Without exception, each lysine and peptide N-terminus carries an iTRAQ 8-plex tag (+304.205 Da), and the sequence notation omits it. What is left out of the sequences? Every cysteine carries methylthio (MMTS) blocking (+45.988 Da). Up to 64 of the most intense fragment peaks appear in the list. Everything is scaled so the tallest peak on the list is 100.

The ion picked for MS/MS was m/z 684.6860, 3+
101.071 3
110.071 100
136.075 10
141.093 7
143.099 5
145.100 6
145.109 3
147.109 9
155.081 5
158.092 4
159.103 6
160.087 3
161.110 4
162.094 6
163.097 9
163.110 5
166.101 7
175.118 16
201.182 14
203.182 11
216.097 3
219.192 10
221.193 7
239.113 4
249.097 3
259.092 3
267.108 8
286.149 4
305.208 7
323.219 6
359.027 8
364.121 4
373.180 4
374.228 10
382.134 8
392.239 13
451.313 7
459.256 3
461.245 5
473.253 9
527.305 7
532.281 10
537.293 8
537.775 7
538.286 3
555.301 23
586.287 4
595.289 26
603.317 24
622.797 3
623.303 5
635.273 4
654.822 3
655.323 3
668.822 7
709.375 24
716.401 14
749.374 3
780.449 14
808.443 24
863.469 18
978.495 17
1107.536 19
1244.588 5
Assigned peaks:
175.118,y1
461.245,y4
532.281,y5
603.317,y6
716.401,y7
863.469,y8
978.495,y9
1107.536,y10
1244.588,y11
622.797,y11++
749.374,y14++
392.239,b1
555.301,b2
709.375,b4
808.443,b5
473.253,b6++
537.775,b7++
595.289,b8++
668.822,b9++
158.092,y1-NH3
286.149,y2-NH3
373.180,y3-NH3
586.287,y6-NH3
537.293,b2-H2O
527.305,a2
780.449,a5
155.081,internal-PG
216.097,internal-SQ
239.113,internal-HE-CO
249.097,internal-HE-H2O
267.108,internal-HE
364.121,internal-HED-H2O
382.134,internal-HED
635.273,internal-PGVHED
101.071,imm(Q)
110.071,imm(H)
136.075,imm(Y)
305.208,tag ion
623.303,y11++ isotope
Proposed sequence: SYPGVHEDFIAAASQR, probability 0.99
Modifications: only the fixed ones
Molecular formula: C84[13C]7H138N25[15N]O28
Monoisotopic mass: 2051.0379 Da
Cleavages seen: 12 of 15
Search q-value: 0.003
Precursor neutral mass: 2051.036 Da
Cleavage: one end was not made by the enzyme

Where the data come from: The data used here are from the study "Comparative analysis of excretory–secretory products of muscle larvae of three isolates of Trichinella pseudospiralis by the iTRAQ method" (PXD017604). Derived from Trichinella pseudospiralis. Excretory-secretory products of muscle larvae from three geographic isolates of Trichinella pseudospiralis (Russia, USA, Australia) were compared by iTRAQ-based quantitative proteomics. Each isolate was labelled with two iTRAQ channels, and all six were pooled, so every run holds all isolates. Experimental condition: material: excretory-secretory products of muscle larvae; time: muscle larva stage; isolates mixed: USA, Australia, Russia (2 channels each). Digestion enzyme: trypsin. MS instrument: Q Exactive.